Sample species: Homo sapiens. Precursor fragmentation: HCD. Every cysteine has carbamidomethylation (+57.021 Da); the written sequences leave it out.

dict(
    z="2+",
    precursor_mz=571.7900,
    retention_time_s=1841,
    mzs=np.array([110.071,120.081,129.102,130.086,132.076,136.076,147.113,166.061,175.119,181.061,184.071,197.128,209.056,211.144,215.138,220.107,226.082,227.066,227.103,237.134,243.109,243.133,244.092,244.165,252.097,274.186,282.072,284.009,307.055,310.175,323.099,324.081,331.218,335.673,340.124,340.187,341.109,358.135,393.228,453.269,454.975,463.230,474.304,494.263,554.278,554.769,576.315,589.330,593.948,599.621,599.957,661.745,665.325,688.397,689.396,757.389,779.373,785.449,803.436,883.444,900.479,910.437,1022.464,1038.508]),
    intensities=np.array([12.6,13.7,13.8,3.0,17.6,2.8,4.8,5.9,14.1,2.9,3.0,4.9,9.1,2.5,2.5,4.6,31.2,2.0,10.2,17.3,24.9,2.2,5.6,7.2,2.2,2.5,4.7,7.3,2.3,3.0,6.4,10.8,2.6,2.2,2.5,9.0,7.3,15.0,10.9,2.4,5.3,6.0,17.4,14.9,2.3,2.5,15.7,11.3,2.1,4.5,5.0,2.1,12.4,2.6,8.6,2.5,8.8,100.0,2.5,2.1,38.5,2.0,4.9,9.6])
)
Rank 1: NQDPVDTVVR (confidence 90%)
Modified residues: none
Precursor mass error: -6.4 ppm
Share of listed intensity explained: 49%
Backbone bonds with an ion: 7 of 9
Neutral mass: 1141.565 Da
Identified fragments: [(785.449, "y(7)"), (900.479, "y(8)"), (226.082, "b(2)-NH3"), (243.109, "b(2)"), (474.304, "y(4)"), (358.135, "b(3)"), (175.119, "y(1)"), (589.330, "y(5)"), (393.228, "y(7)++"), (341.109, "b(3)-NH3"), (244.092, "int(QD)"), (197.128, "int(PV)"), (688.397, "y(6)"), (340.124, "b(3)-H2O"), (274.186, "y(2)"), (883.444, "y(8)-NH3")]